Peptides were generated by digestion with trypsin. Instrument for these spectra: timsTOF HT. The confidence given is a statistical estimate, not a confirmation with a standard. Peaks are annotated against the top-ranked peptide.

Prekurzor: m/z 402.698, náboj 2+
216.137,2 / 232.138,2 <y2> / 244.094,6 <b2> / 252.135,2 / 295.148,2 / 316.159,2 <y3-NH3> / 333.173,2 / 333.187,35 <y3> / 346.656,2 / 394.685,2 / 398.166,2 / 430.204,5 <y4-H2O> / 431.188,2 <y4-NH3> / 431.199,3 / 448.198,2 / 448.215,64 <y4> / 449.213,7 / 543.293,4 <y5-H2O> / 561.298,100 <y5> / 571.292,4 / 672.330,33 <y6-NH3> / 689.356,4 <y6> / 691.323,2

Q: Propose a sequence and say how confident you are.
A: DQIDTGR
Match confidence: 0.99

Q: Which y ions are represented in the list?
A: y2, y3, y4, y5 and y6.

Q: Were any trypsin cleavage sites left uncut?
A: There are none.

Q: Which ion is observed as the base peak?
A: m/z 561.298 is labelled y5, which refers to the last 5 residues (IDTGR), charge 1+.

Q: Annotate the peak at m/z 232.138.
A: It is y2 at m/z 232.138: the last 2 residues (GR), charge 1+.